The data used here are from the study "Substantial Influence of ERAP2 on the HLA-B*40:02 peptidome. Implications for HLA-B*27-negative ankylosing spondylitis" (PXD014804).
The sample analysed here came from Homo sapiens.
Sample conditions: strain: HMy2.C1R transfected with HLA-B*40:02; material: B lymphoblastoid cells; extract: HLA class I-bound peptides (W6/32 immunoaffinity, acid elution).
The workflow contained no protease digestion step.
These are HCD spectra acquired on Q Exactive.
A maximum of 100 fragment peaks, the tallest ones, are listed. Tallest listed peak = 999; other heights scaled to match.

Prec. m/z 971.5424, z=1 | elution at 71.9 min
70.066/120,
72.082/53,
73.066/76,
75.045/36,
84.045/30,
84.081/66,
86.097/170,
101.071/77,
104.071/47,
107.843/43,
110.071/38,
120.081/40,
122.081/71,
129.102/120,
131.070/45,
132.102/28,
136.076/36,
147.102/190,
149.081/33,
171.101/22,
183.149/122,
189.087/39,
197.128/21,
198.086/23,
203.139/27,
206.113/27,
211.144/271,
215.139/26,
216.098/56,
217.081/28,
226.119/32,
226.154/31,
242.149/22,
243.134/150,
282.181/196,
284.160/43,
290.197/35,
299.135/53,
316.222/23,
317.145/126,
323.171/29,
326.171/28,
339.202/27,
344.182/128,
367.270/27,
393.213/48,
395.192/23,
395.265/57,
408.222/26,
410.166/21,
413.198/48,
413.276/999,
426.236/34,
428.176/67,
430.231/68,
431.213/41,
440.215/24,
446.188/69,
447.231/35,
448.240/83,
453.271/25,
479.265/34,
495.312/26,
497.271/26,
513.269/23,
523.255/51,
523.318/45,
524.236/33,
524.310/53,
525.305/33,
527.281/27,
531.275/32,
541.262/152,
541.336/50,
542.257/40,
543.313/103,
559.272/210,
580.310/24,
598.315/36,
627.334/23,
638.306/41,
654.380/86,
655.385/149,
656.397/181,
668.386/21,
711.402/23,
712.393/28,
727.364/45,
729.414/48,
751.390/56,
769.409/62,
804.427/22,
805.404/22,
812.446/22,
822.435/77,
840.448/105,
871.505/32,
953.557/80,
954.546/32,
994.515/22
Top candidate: IETSQPLAL
Probability correct: 0.99
Modified residues: none; Formula: C43H74N10O15; Error: +1.7 ppm; Share of listed intensity explained: 49%; Protein: Zinc finger protein 526 (ZNF526, Q8TF50); Organism: Homo sapiens; Stretches of unproven order: I1-E2
Labelled peaks: y4 (413.276), b5 (559.272), internal PLA (282.181), immonium L/I (86.097), b5-18 (541.262), b2 (243.134), b3 (344.182), internal TSQ (317.145), immonium P (70.066), b8 (840.448), immonium Q (101.071), b8-18 (822.435), internal ETSQ (446.188), b7 (769.409), y4-18 (395.265), internal TSQ-18 (299.135), y5-17 (524.310), y5 (541.336), y7 (729.414), b4-18 (413.198), b4 (431.213), internal SQPL (426.236), a5 (531.275), immonium E-18 (84.045), y7-17 (712.393), y1 (132.102), internal QPL (339.202), y2 (203.139), a2 (215.139), y3 (316.222), y7-18 (711.402), a8 (812.446)